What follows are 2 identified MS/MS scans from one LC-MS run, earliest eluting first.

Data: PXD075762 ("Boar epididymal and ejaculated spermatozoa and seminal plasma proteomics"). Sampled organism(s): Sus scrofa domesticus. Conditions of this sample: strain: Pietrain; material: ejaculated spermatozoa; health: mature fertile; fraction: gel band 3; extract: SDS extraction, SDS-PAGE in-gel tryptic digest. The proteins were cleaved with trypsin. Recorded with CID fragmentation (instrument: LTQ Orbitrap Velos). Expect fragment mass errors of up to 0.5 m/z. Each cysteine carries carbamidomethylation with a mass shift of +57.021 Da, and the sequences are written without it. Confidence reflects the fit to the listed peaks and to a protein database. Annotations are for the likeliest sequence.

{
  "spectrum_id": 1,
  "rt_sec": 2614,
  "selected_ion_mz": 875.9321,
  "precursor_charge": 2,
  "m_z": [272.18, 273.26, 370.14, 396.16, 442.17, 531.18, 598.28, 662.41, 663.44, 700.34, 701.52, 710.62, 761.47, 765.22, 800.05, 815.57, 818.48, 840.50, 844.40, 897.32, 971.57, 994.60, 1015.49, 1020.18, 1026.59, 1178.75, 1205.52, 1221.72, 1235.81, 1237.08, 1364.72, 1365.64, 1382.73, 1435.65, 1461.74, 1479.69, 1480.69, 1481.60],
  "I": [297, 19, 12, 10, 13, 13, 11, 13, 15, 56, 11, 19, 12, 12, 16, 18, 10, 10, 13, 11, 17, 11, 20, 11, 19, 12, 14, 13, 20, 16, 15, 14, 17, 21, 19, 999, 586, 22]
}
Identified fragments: 272.18 y2 +PR | 700.34 y12^2 | 1235.81 b11 | 1364.72 b12 +E | 1479.69 b13 +D | 1365.64 b12 isotope | 1480.69 b13 isotope
Putative IDs:
#1 TSYVLTDRLGEEDPR (prob. 90%)

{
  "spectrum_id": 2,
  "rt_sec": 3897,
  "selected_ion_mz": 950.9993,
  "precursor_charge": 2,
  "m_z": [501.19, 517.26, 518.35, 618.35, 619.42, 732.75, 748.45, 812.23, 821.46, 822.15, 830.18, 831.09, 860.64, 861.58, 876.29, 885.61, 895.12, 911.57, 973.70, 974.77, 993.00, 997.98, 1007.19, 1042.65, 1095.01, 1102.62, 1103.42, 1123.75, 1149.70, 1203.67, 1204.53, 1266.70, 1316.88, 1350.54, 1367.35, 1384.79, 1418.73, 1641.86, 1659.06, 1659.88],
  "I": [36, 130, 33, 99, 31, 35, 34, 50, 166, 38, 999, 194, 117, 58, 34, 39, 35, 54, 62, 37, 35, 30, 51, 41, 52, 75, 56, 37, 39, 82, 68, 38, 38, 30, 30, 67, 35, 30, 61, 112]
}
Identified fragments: 517.26 y5 | 618.35 y6 +T | 860.64 y8 +LE | 973.70 y9 +I | 1102.62 y10 +E | 1203.67 y11 +T | 1316.88 y12 +L | 1659.06 y16 | 830.18 y16^2 | 1384.79 b13 | 1641.86 y16-NH3 | 911.57 b9-NH3 | 1266.70 b12-NH3 | 518.35 y5 isotope | 619.42 y6 isotope | 861.58 y8 isotope | 974.77 y9 isotope | 1103.42 y10 isotope | 1204.53 y11 isotope
Putative IDs:
#1 NQPGSTLTEILETPATTK (prob. 90%)